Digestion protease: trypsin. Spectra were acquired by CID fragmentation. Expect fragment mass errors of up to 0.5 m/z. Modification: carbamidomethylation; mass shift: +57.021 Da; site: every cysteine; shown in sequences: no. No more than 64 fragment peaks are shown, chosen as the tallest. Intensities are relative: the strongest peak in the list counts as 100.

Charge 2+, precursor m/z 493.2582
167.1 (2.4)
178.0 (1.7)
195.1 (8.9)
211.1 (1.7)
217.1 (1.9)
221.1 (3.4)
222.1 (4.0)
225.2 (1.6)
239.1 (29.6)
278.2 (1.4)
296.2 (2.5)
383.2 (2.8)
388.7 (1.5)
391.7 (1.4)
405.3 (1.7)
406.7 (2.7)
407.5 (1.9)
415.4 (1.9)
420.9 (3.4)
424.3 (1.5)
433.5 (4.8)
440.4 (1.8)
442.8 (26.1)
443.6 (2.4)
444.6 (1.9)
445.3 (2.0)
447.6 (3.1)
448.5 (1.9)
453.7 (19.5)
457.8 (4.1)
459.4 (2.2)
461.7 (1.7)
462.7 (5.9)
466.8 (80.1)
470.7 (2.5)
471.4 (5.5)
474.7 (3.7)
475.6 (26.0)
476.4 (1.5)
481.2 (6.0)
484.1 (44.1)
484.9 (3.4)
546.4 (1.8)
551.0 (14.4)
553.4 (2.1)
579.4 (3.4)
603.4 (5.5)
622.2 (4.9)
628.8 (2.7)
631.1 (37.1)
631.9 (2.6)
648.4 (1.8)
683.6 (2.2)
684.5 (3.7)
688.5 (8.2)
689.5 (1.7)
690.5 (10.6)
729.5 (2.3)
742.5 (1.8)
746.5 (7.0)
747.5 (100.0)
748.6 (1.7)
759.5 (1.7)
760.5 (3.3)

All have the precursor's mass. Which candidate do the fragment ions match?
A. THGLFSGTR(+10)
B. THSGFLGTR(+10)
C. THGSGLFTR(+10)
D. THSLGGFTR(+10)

Candidate C. Counting the matched b and y ions gives 6 for A, 5 for B, 11 for C and 5 for D.

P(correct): 0.99
Fragment ions: 433.5 y3, 603.4 y5, 690.5 y6, 747.5 y7, 442.8 y8^2, 239.1 b2, 296.2 b3, 383.2 b4, 553.4 b6, 167.1 y1-18, 729.5 y7-18, 221.1 b2-18, 484.1 precursor-18^2, 748.6 y7 13C